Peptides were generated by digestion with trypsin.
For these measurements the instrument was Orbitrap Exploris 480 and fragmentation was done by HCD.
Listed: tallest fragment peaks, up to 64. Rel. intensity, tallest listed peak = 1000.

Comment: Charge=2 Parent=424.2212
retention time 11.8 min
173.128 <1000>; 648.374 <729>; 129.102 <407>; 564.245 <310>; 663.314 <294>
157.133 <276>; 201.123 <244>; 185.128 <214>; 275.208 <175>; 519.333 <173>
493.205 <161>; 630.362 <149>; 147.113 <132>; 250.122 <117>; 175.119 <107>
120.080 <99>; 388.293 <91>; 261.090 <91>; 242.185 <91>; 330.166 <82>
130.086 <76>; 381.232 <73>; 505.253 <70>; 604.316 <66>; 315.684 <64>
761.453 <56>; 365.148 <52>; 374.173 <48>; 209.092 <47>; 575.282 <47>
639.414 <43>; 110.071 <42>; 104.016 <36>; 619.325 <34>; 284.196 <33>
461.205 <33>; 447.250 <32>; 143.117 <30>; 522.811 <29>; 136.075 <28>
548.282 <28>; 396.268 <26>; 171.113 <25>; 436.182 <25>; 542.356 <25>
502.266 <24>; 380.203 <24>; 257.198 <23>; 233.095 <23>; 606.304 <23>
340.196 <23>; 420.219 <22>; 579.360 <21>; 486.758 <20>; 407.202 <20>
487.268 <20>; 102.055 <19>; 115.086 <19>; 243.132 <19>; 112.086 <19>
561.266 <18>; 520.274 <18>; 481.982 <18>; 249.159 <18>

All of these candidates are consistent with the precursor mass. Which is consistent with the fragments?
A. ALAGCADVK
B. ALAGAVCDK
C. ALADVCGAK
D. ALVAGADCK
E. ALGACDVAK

Choose D, ALVAGADCK.

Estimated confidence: very strong, 99%
Ions assigned: y1 (147.11), y2 (250.12), y3 (365.15), y4 (436.18), y5 (493.21), y6 (564.25), y7 (663.31), b2 (185.13), b3 (284.20), y1-H2O (129.10), y1-NH3 (130.09), y2-NH3 (233.10), a2 (157.13)
Probably mixed in: SLEMIKK, charge 2, m/z 424.75; its peaks: b2 (201.12), y2 (275.21), b3 (330.17), y3 (388.29), b4 (461.21), y4 (519.33), y5 (648.37), y6 (761.45)